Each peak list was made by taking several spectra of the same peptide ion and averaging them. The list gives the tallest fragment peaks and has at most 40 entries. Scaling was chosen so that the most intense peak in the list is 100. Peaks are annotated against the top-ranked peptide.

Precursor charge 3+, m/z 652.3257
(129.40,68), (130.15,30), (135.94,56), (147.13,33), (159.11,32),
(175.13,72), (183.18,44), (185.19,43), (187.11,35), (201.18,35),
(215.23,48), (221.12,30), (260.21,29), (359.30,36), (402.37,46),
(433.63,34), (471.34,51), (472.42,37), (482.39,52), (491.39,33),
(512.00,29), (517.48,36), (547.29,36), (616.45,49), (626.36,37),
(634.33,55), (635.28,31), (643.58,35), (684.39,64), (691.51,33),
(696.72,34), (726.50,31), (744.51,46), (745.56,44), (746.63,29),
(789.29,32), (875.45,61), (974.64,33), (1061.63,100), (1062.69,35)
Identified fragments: {"y1": 175.13, "y3": 402.37, "y4": 517.48, "y5": 616.45, "y6": 744.51, "y7": 875.45, "y8": 974.64, "y9": 1061.63, "b4": 547.29, "b5": 684.39, "b8²⁺": 491.39, "y9 M+1": 1062.69}
Proposed peptides:
* M[Oxidation]HYVHPLSVMQVDNLR: 0.99
Modified residues: oxidation on M1 | Chemical formula: C85H135N25O24S2 | Calculated monoisotopic mass: 1953.9553 Da | Intensity explained: 36% | Bond coverage: 10 of 15 | Residues the ladder does not order: M1-V4, P6-L7, N14-L15

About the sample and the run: The biological material was derived from Zea mays. The data were collected using HCD fragmentation. Low-resolution MS/MS; allow 0.5 m/z on fragment masses.